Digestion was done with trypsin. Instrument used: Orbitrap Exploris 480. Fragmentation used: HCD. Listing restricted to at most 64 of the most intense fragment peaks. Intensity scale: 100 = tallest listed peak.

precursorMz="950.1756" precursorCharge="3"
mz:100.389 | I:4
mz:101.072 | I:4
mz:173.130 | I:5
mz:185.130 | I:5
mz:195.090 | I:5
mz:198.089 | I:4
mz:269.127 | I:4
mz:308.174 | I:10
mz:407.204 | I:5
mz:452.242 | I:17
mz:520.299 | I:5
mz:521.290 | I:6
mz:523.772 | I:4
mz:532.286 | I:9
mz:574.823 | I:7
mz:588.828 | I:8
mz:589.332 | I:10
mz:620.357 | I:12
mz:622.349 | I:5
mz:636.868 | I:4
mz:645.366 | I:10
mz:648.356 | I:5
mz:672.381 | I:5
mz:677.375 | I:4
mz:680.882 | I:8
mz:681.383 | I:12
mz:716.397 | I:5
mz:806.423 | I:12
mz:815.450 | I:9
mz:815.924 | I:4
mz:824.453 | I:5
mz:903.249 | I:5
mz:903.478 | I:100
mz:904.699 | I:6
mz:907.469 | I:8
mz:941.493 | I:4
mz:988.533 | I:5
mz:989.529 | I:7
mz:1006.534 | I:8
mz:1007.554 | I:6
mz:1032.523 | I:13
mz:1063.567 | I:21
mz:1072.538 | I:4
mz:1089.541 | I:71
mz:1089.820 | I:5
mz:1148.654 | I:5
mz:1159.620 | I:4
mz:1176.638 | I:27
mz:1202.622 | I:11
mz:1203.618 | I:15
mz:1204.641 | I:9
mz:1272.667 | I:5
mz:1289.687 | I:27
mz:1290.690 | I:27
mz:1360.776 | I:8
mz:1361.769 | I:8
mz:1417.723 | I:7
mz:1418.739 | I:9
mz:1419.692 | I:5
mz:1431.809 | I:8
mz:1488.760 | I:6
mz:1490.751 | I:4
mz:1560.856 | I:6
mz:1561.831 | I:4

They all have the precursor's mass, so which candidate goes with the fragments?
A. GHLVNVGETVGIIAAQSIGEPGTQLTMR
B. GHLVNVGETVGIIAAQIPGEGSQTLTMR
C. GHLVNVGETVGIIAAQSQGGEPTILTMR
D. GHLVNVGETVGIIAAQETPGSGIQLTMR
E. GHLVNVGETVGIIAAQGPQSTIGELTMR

Choose A, GHLVNVGETVGIIAAQSIGEPGTQLTMR.

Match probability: 99%
Fragment assignments:
- immonium Q, 101.072
- internal-IA, 185.130
- b2+, 195.090
- b3+, 308.174
- y3+, 407.204
- y8++, 452.242
- y4+, 520.299
- b5+, 521.290
- b11-NH3++, 523.772
- b11++, 532.286
- b12++, 588.828
- b12++ 13C, 589.332
- b6+, 620.357
- b13-NH3++, 636.868
- b13++, 645.366
- y5+, 648.356
- b14-NH3++, 672.381
- b7+, 677.375
- b14++, 680.882
- b14++ 13C, 681.383
- b15++, 716.397
- b8+, 806.423
- b17-NH3++, 815.450
- y8+, 903.478
- b9+, 907.469
- b10-H2O+, 988.533
- b10-NH3+, 989.529
- b10+, 1006.534
- y9+, 1032.523
- b11+, 1063.567
- y10-NH3+, 1072.538
- y10+, 1089.541
- a12+, 1148.654
- b12-NH3+, 1159.620
- b12+, 1176.638
- y11+, 1202.622
- y11+ 13C, 1203.618
- y12+, 1289.687
- y12+ 13C, 1290.690
- b14+, 1360.776
- b14+ 13C, 1361.769
- y13+, 1417.723
- b15+, 1431.809
- y14+, 1488.760